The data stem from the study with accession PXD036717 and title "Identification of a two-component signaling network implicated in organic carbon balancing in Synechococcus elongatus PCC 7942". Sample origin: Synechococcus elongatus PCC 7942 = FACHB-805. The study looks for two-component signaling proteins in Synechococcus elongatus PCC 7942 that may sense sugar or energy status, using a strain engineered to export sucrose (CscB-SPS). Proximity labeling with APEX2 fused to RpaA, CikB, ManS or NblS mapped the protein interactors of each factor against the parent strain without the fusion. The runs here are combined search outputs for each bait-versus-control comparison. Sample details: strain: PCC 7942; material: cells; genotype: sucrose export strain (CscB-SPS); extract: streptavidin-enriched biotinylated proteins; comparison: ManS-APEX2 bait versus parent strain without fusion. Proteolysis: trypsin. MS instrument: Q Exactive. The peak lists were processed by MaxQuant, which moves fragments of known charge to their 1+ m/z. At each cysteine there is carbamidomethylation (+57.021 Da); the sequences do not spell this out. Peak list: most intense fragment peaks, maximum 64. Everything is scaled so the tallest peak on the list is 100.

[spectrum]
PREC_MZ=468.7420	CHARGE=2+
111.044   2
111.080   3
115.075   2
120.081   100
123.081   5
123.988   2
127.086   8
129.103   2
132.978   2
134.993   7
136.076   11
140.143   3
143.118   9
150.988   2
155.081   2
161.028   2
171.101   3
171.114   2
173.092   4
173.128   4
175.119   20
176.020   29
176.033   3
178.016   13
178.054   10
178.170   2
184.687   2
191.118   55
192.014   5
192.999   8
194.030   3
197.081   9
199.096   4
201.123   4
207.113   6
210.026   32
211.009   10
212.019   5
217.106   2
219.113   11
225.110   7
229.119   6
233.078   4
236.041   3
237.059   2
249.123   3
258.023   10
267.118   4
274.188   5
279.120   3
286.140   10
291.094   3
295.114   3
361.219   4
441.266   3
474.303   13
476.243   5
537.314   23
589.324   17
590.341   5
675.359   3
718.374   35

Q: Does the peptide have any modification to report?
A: No modification to report.

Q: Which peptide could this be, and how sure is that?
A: AFEDSLVR
Match confidence: 0.95
Other candidates: none in contention

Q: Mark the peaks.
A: {"120.081": "immonium F", "173.128": "SL-CO internal", "175.119": "y1", "191.118": "a2", "201.123": "SL internal", "219.113": "b2", "274.188": "y2", "474.303": "y4", "589.324": "y5", "718.374": "y6"}

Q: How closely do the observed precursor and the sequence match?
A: That is an error of -1.9 ppm, since the calculated m/z is 468.7429.

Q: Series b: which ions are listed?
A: b2.

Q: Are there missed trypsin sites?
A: None were missed.